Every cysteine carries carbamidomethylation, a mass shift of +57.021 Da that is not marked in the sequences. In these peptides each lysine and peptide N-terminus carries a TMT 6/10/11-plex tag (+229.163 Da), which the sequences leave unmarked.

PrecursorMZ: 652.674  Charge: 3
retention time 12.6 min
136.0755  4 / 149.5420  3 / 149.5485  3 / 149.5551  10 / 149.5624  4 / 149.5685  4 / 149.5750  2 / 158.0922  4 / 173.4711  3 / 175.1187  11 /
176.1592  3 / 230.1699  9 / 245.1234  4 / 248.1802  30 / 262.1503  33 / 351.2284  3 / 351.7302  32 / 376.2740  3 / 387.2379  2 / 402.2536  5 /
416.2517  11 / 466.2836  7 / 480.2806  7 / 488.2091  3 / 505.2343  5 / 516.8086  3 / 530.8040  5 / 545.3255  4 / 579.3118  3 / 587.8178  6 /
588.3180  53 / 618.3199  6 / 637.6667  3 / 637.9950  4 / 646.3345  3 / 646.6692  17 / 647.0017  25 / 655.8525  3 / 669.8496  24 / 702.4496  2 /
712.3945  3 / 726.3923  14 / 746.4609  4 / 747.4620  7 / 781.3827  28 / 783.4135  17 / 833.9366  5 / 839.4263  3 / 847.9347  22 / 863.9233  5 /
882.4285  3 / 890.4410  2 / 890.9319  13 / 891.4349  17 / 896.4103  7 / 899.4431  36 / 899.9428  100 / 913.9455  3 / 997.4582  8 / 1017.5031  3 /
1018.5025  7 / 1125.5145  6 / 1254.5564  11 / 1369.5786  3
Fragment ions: 175.1187 [y1 +R], 262.1503 [y2 +S], 505.2343 [y4 +NE], 618.3199 [y5 +L], 781.3827 [y6 +Y], 896.4103 [y7 +D], 997.4582 [y8 +T], 1125.5145 [y9 +Q], 1254.5564 [y10 +E], 1369.5786 [y11 +D], 702.4496 [b2 +KD], 351.7302 [b2 2+], 416.2517 [b3 2+ +E], 480.2806 [b4 2+ +Q], 530.8040 [b5 2+ +T], 588.3180 [b6 2+ +D], 669.8496 [b7 2+ +Y], 726.3923 [b8 2+ +L], 783.4135 [b9 2+ +N], 847.9347 [b10 2+ +E], 158.0922 [y1-NH3], 245.1234 [y2-NH3], 488.2091 [y4-NH3], 579.3118 [b6-H2O 2+], 839.4263 [b10-NH3 2+], 646.6692 [precursor-H2O 3+], 647.0017 [precursor-NH3 3+], 136.0755 [Y immonium], 230.1699 [intact tag]
Top hit: KDEQTDYLNESR (confidence 0.99)
Mods: only the fixed ones | Formula: C77[13C]8H136N20[15N]2O30 | Theoretical neutral mass: 1955.0002 Da | Share of listed intensity explained: 55% | Species: Chaetomium thermophilum | Neutral mass: 1955.000 Da | Peptide ends: one end was not made by the enzyme | Stretches of unproven order: none

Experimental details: The sample originates from Thermochaetoides thermophila. Recorded for this sample: strain: CGMCC 3.17990; material: mycelium; medium: CCM medium; time: 3 days growth; temperature: 30, 50 and 55 °C mixed in one TMT set; fraction: 4. Cleavage enzyme: trypsin. How were the spectra acquired? On Q Exactive Plus, using HCD.